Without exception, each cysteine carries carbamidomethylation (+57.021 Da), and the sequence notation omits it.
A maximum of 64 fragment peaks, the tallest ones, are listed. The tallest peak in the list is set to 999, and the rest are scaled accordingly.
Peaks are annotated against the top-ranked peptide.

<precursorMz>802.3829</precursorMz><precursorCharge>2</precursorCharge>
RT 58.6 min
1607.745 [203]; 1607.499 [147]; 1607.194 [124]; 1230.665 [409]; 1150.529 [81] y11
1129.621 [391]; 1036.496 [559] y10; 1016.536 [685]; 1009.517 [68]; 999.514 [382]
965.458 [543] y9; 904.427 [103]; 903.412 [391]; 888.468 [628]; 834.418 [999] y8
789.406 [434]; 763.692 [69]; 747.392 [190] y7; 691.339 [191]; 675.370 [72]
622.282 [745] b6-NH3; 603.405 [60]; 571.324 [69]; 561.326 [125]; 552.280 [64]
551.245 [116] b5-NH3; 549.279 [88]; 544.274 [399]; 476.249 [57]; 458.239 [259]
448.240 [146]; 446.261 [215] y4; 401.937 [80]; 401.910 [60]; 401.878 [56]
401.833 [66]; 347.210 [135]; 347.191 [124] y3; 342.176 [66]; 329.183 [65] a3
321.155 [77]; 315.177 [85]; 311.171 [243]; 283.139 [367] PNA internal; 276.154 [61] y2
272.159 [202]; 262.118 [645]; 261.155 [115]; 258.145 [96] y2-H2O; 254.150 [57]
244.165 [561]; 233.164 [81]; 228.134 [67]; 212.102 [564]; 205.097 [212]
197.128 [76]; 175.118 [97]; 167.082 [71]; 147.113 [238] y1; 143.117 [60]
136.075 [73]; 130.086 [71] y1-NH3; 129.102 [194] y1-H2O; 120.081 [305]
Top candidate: QDLPNAMSTAEVAEK
Confidence in the match: very high
Other possibilities: none in contention
PTMs: none
Calculated monoisotopic mass: 1602.7559 Da
Cleavages seen: 9 of 14
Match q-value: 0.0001
From protein: ADP-ribosylation factor (G4VDJ6)
Position in protein: 128-142
Species: Schistosoma mansoni
Order not fixed by the main ion series: Q1-P4, T9-E11
Likely co-fragmented peptide: FGGLTIQVNNLTAEK, charge 2, m/z 802.93; its peaks: b2 205.097, b3 262.118, y4 448.240, b5 476.249, y5 561.326, y6 675.370, y7 789.406, y9 1016.536, y10 1129.621, y11 1230.665

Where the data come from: The biological material was derived from Schistosoma mansoni. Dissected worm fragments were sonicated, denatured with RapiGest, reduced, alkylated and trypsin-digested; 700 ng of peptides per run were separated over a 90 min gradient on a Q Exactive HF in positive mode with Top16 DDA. Experimental condition: material: esophageal fragment of adult worm; time: adult, 45 days after mouse infection. Digested with trypsin. Instrument of acquisition: Q Exactive HF.